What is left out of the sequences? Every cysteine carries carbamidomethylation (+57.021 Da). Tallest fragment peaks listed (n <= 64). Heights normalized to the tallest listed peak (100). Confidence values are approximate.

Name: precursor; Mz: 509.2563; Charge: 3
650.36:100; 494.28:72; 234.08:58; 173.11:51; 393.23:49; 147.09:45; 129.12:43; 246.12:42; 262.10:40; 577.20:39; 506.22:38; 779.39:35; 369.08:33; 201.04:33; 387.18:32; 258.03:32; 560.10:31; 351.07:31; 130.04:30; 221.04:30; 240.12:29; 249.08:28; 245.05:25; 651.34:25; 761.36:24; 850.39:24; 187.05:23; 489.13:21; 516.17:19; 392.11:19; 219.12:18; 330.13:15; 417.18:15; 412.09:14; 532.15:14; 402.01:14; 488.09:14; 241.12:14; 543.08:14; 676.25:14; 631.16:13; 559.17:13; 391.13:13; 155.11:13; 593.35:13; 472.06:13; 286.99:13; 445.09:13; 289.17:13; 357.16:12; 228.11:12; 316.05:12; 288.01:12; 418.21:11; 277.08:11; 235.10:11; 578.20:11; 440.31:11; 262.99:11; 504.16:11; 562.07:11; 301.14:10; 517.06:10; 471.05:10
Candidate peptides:
1. NFDEAVAEGVTFVK: likely
2. NFEDAVAEGVTFVK: long shot
Measured neutral mass: 1524.747 Da
Peaks accounted for under the best match: 129.12 is y1-H2O, 147.09 is y1, 228.11 is y2-H2O, 234.08 is a2, 245.05 is b2-NH3, 246.12 is y2, 262.10 is b2, 393.23 is y3, 489.13 is b4-NH3, 494.28 is y4, 506.22 is b4, 559.17 is b5-H2O, 577.20 is b5, 578.20 is b5+i, 593.35 is y5, 650.36 is y6, 651.34 is y6+i, 676.25 is b6, 779.39 is y7, 850.39 is y8

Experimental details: The protease here was trypsin. Fragmentation was done with HCD. Fragment m/z values are accurate only to about 0.5.